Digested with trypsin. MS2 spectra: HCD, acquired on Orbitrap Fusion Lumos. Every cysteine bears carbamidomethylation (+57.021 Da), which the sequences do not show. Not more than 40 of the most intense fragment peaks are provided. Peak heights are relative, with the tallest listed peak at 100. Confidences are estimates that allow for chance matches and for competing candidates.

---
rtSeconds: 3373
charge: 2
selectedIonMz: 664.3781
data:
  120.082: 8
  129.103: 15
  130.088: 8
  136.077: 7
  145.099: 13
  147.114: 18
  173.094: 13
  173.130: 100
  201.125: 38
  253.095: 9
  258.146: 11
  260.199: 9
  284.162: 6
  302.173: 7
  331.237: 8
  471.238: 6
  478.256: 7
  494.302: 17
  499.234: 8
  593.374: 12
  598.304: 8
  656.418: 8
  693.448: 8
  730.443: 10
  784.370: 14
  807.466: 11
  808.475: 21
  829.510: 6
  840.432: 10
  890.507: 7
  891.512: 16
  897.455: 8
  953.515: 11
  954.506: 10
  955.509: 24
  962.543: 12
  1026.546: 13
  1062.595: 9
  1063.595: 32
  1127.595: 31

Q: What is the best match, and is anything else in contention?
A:
  VFDHVIELVEK - 90%

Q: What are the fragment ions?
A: 147.114 y1 | 730.443 y6 | 829.510 y7 | 499.234 b4 | 598.304 b5 | 840.432 b7 | 953.515 b8 | 129.103 y1-H2O | 130.088 y1-NH3 | 258.146 y2-H2O | 1063.595 y9-H2O | 471.238 a4 | 120.082 Imm-F
Further peaks fit a co-eluting peptide: TVTAM(+15.99)DVVYALK (2+, m/z 663.86): 201.125 b2 | 260.199 y2 | 302.173 b3 | 331.237 y3 | 494.302 y4 | 593.374 y5 | 807.466 y7 | 954.506 y8